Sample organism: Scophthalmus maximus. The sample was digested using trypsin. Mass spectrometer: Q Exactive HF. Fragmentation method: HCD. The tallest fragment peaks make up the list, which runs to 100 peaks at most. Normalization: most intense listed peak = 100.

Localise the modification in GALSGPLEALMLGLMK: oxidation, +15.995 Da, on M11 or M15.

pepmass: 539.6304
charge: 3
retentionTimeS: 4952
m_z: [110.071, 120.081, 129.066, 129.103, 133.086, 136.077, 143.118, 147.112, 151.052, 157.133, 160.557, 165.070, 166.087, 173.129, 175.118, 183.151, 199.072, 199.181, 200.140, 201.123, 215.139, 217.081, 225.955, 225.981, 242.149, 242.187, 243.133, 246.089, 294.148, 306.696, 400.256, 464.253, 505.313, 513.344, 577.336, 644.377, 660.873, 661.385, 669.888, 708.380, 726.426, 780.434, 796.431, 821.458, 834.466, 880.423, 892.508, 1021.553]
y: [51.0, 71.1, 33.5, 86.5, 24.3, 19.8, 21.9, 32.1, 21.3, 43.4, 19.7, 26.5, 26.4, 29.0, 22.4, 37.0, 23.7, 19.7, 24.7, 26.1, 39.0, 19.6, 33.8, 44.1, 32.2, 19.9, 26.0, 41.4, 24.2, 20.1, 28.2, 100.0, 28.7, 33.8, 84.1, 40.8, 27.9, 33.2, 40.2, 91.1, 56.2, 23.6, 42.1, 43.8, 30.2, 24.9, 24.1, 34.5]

y(2) at 294.148, y(4) at 464.253 and y(5) at 577.336: consistent with M15, not with M11. The modification is assigned to M15: GALSGPLEALMLGLM[+15.9949]K.

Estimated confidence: 99%
Labelled peaks:
ion	m/z
y(1)	147.112
y(2)	294.148
y(4)	464.253
y(5)	577.336
y(6)	708.380
y(7)	821.458
y(8)	892.508
y(9)	1021.553
y(15)++	780.434
b(2)	129.066
b(3)	242.149
b(9)	796.431
y(1)-H2O	129.103
y(4)-CH4SO	400.256
y(5)-CH4SO	513.344
y(6)-CH4SO	644.377